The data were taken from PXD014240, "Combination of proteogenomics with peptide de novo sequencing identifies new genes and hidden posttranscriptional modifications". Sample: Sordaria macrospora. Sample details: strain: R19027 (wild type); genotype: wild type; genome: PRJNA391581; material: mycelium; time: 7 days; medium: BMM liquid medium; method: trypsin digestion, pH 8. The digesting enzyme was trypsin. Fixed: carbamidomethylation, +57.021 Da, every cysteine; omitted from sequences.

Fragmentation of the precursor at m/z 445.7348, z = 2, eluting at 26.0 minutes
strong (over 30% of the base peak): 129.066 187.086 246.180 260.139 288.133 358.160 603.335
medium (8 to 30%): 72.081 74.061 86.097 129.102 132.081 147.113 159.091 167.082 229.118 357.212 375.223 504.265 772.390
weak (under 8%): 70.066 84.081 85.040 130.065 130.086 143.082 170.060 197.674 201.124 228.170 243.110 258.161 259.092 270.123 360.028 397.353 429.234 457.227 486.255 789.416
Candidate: TWVEEVK - very high, 99%
Chemical formula: C41H63N9O13
Precursor error: +0.6 ppm
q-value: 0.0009
Measured neutral mass: 889.455 Da
Order not shown by the fragments: none
Peaks accounted for:
72.081  imm(V)
74.061  a1
84.081  imm(K-17)
129.102  y1-18
130.086  y1-17
147.113  y1
159.091  imm(W)
201.124  int VE-28
228.170  y2-18
229.118  int VE
246.180  y2
259.092  int EE
260.139  a2
270.123  b2-18
288.133  b2
357.212  y3-18
358.160  int VEE
375.223  y3
457.227  int VEEV
486.255  y4-18
504.265  y4
603.335  y5
772.390  y6-17
789.416  y6